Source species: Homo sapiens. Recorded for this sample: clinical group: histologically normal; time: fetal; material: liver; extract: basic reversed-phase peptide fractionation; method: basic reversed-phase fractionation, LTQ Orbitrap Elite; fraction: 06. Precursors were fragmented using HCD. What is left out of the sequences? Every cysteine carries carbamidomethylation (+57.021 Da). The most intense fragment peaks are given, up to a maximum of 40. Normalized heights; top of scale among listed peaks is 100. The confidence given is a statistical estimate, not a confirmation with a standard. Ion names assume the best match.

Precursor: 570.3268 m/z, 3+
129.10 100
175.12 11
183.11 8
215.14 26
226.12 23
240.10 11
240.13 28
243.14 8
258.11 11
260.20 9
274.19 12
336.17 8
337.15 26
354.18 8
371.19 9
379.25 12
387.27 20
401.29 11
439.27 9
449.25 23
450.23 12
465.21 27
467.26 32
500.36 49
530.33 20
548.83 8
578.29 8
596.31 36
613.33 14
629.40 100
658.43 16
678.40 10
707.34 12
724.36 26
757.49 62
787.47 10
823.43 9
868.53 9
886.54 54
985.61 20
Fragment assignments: 274.19 -> y2 | 387.27 -> y3 | 500.36 -> y4 | 629.40 -> y5 | 757.49 -> y6 | 379.25 -> y6++ | 886.54 -> y7 | 985.61 -> y8 | 678.40 -> y11++ | 354.18 -> b3 | 467.26 -> b4 | 596.31 -> b5 | 724.36 -> b6 | 823.43 -> b7 | 868.53 -> y7-H2O | 548.83 -> y9-NH3++ | 336.17 -> b3-H2O | 337.15 -> b3-NH3 | 449.25 -> b4-H2O | 450.23 -> b4-NH3 | 578.29 -> b5-H2O | 707.34 -> b6-NH3 | 439.27 -> a4 | 215.14 -> int LE-CO | 240.10 -> int EQ-H2O | 243.14 -> int LE | 258.11 -> int EQ | 371.19 -> int LEQ
Peptide: [-17.0265]-QNKLEQVEKELLRV 99%
Modifications: cyclisation to pyroglutamate on the N-terminus
Elemental formula: C75H129N21O24
Mass error: +3.9 ppm
Cleavages seen: 10 of 13
Protein match: ATP synthase peripheral stalk subunit OSCP, mitochondrial (ATP5PO, P48047)
Residues: 52-65
Taxon: Homo sapiens